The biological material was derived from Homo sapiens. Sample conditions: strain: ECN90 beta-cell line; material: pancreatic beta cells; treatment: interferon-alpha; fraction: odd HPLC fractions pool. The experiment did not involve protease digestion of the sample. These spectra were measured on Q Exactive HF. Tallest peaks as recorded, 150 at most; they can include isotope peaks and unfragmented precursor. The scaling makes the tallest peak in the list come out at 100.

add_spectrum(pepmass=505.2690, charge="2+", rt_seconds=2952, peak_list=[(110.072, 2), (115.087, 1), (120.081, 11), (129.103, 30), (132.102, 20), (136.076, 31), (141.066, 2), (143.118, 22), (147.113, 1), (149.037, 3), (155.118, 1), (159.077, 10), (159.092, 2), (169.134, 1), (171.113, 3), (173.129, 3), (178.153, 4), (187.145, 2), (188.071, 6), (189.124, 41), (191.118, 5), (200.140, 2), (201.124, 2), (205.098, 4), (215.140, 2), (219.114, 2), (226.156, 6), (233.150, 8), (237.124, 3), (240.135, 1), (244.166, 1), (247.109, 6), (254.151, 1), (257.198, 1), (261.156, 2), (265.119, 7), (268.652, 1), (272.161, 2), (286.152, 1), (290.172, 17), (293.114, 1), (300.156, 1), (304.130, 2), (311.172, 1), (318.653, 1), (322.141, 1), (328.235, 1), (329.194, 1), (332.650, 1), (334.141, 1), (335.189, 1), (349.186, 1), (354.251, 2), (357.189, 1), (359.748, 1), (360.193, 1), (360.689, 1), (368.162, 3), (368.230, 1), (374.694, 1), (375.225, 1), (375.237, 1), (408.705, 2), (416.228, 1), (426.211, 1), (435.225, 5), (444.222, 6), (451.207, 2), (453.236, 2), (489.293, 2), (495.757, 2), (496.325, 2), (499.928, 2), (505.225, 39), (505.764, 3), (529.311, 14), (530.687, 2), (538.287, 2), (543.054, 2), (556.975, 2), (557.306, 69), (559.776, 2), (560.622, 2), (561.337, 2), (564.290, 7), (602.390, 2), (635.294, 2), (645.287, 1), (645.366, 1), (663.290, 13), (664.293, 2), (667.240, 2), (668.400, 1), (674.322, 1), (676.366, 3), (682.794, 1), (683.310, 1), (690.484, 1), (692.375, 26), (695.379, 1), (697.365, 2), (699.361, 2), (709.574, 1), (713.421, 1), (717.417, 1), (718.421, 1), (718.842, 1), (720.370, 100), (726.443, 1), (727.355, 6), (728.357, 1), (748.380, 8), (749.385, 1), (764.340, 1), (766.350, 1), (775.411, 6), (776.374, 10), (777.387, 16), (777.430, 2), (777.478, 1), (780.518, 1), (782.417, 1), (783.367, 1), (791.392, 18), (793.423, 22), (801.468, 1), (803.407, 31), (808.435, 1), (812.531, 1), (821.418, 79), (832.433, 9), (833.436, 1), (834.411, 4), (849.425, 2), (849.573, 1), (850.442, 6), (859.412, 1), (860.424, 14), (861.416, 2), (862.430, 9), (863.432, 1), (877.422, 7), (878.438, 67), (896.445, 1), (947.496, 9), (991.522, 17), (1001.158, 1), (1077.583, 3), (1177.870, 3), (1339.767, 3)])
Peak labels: 132.102 = y1 +I | 189.124 = y2 +G | 290.172 = y3 +T | 453.236 = y4 +Y | 286.152 = b2 +RE | 357.189 = b3 +A | 444.222 = b4 +S | 557.306 = b5 +I | 720.370 = b6 +Y | 360.689 = b6^2 | 821.418 = b7 +T | 878.438 = b8 +G | 171.113 = y2-H2O | 272.161 = y3-H2O | 435.225 = y4-H2O | 426.211 = b4-H2O | 803.407 = b7-H2O | 860.424 = b8-H2O | 861.416 = b8-NH3 | 329.194 = a3 | 416.228 = a4 | 529.311 = a5 | 692.375 = a6 | 793.423 = a7 | 850.442 = a8 | 141.066 = internal-AS-H2O | 159.077 = internal-AS | 173.129 = internal-SI-CO | 201.124 = internal-SI | 237.124 = internal-YT-CO | 247.109 = internal-YT-H2O | 265.119 = internal-YT | 304.130 = internal-YTG-H2O | 322.141 = internal-YTG | 136.076 = immonium Y
Sequence: REASIYTGI - near certain, 99%
Modified residues: none
Calculated monoisotopic mass: 1008.5240 Da
Precursor mass error: -0.6 ppm
From protein: V-type proton ATPase catalytic subunit A (ATP6V1A, P38606)
Protein positions: 323-331